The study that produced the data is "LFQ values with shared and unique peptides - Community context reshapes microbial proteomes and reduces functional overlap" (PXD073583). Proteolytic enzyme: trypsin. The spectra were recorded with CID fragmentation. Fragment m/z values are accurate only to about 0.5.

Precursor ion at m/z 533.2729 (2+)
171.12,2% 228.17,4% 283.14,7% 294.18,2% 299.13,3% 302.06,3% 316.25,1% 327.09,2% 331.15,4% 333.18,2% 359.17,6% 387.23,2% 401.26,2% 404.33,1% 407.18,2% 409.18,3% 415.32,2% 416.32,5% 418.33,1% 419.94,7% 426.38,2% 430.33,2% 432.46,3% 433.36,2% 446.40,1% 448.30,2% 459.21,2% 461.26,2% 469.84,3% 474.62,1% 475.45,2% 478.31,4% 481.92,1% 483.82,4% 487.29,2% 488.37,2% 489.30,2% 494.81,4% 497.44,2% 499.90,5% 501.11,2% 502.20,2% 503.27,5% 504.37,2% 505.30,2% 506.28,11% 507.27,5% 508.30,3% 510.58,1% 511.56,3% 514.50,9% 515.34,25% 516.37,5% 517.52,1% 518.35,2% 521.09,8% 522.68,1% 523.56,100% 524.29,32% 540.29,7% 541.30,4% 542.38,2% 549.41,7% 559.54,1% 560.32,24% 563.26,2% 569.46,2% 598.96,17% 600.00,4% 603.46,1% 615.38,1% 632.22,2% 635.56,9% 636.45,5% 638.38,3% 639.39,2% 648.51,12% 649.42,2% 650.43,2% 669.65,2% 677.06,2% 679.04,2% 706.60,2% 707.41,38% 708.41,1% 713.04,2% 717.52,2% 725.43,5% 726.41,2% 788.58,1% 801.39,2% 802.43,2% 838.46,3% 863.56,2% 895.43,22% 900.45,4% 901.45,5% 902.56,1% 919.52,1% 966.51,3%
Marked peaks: 228.17 (b3) | 331.15 (a4) | 359.17 (b4) | 416.32 (y4) | 478.31 (a5) | 503.27 (y5) | 504.37 (y5 isotope) | 506.28 (b5) | 507.27 (b5 isotope) | 524.29 (precursor-H2O++) | 560.32 (y6) | 707.41 (y7) | 708.41 (y7 isotope) | 838.46 (y8) | 895.43 (y9) | 901.45 (b10-H2O) | 902.56 (b10-H2O isotope) | 966.51 (y10)
Interpretation: VAGMFGSPATK (0.99)
Monoisotopic mass: 1064.5325 Da; Error: -1.1 ppm; Matched intensity: 33%; Bonds covered: 7 of 10; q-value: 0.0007; Protein match: Uncharacterized protein (SAMN02745229_04003, A0A1M6G0C2); Stretches of unproven order: P8-K11